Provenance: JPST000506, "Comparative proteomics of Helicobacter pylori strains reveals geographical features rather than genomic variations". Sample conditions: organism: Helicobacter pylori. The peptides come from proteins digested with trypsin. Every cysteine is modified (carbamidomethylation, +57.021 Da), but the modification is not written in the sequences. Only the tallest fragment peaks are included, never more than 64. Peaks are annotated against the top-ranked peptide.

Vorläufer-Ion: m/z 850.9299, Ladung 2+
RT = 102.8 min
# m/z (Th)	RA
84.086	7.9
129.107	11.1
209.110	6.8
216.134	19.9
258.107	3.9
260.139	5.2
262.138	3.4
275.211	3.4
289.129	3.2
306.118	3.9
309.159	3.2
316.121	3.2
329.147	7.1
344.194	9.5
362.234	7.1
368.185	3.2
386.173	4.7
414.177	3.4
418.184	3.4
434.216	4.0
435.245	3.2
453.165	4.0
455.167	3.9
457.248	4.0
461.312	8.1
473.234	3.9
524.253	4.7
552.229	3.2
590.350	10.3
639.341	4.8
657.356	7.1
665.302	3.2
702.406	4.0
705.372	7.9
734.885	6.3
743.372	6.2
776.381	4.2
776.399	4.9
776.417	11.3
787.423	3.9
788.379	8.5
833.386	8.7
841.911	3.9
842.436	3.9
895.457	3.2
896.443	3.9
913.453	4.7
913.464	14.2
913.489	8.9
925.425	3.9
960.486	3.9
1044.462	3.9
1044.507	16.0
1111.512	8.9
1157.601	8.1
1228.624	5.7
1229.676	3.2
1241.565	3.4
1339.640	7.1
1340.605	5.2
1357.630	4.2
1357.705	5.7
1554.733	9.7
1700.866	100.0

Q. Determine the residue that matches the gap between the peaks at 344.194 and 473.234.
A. The interval measures 129.040 and matches glutamate (E), residue mass 129.043.

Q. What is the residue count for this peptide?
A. 15 amino acid residues.

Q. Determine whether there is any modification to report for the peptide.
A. Modifications to report: none.

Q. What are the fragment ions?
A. y2+ (275.211); y3+ (362.234); y4+ (461.312); y5+ (590.350); y6+ (705.372); y7+ (776.417); y8+ (913.464); y8++ (457.248); y9+ (1044.507); y10+ (1157.601); y11+ (1228.624); y12+ (1357.705); y13++ (743.372); b2+ (216.134); b3+ (344.194); b4+ (473.234); b6+ (657.356); b10+ (1111.512); b12+ (1339.640); b14+ (1554.733); y8-H2O+ (895.457); y8-NH3+ (896.443); b6-H2O+ (639.341); precursor-NH3++ (842.436); precursor+ (1700.866); int QEA (329.147); int MHAD (455.167)

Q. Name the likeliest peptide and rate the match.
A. SKQEALMHADEVSKK
Conf.: 0.99

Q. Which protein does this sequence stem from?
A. Putative inner membrane protein (BCM300_00189, A0A238GTH9, Helicobacter pylori), residues 251 to 265 (not unique: other genes encoding it, 29).

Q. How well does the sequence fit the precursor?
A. Theoretical m/z = 850.9354, thus error = -6.5 ppm.

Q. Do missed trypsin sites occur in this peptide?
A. Count: 2. Location: after K2 and K14.

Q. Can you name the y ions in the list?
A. y2, y3, y4, y5, y6, y7, y8, y9, y10, y11, y12 and y13.